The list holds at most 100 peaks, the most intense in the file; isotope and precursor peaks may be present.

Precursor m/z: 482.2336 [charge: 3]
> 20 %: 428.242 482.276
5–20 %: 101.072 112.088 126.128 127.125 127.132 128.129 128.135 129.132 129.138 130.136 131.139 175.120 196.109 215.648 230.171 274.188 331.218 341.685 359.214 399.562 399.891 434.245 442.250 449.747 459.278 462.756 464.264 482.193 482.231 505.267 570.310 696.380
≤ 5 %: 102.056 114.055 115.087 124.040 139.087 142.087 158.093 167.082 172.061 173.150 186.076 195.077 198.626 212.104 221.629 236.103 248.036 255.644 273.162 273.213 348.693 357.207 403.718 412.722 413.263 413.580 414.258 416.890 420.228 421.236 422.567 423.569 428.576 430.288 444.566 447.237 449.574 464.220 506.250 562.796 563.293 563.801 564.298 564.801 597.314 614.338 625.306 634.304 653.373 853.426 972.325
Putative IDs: {"(tmt)-EM(ox)QVS(ph)DRVR": "99%"}
Elemental formula: C52[13C]4H99N17[15N]O22PS | Calculated monoisotopic mass: 1443.6744 Da | Mass error: +3.1 ppm | Explained intensity: 39% | Backbone bonds with an ion: 7 of 8 | Species: Mus musculus | Neutral mass: 1443.679 Da
Assignments: imm Q = 101.072 | imm E = 102.056 | imm R-NH3 = 112.088 | reporter ion = 126.128 | reporter ion = 127.125 | reporter ion = 127.132 | reporter ion = 128.129 | reporter ion = 128.135 | reporter ion = 129.132 | reporter ion = 129.138 | reporter ion = 130.136 | reporter ion = 131.139 | y1-NH3 = 158.093 | y1 = 175.120 | y3++ = 215.648 | cleaved tag = 230.171 | y4++ = 273.162 | y2 = 274.188 | a1 = 331.218 | y6-H3PO4++ = 357.207 | b1 = 359.214 | y3-NH3 = 413.263 | y3 = 430.288 | b2-CH4SO = 442.250 | p-H3PO4+++ = 449.574 | p+++ = 482.231 | b2 = 506.250 | b3-CH4SO = 570.310 | y5-H3PO4 = 614.338 | b3 = 634.304

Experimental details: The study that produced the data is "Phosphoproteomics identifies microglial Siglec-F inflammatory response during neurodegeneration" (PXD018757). The sample material stems from Mus musculus. Sample conditions: method: TMT labelled, phosphopeptide enrichment, LC-MS/MS. Protein cleavage by trypsin. Which fragmentation method? HCD.